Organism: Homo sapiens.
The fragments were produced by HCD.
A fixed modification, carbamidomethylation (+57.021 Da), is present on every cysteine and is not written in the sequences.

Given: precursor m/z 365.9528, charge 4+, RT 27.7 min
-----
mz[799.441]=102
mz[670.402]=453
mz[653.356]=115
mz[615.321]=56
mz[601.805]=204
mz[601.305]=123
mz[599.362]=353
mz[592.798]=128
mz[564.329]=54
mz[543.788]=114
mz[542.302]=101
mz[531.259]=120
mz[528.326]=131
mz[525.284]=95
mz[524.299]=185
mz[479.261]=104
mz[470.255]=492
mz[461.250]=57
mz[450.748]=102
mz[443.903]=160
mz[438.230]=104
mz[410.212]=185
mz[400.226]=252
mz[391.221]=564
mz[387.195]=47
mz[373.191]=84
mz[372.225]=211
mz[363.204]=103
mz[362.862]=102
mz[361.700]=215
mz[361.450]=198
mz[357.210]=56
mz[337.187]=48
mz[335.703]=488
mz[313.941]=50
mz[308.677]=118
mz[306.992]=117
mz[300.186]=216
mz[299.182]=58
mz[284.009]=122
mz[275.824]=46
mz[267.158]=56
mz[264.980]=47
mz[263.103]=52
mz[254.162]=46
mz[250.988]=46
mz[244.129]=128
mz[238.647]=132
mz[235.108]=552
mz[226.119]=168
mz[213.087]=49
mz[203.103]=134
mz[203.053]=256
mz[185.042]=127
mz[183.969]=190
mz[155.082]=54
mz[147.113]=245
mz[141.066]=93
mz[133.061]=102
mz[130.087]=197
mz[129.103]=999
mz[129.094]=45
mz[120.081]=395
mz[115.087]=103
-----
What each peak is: {"y1": 147.113, "y3": 372.225, "y4": 528.326, "y5": 599.362, "y5 2+": 300.186, "y6": 670.402, "y6 2+": 335.703, "y7": 799.441, "y7 2+": 400.226, "y8 2+": 450.748, "y9 2+": 479.261, "b3": 357.210, "y1-H2O": 129.103, "y1-NH3": 130.087, "y7-H2O 2+": 391.221, "y9-H2O 2+": 470.255, "y10-H2O 2+": 543.788, "y11-H2O 2+": 601.305, "b4-NH3 2+": 244.129, "b7-H2O 2+": 387.195, "prec-H2O 4+": 361.450, "prec-NH3 4+": 361.700, "internal PQ": 226.119, "internal DF-CO": 235.108, "internal RP": 254.162, "internal DF": 263.103, "internal AAR": 299.182, "F immonium": 120.081}
Ranked matches: {"LKDFGTEAARPQK": "99%"}
Calculated mass: 1459.7783 Da | Bond coverage: 9 of 12 | From protein: Sclerostin (SOST, Q9BQB4) | Residues: 179-191 | Taxon: Homo sapiens | Residues whose order the peaks leave open: L1-D3, P11-Q12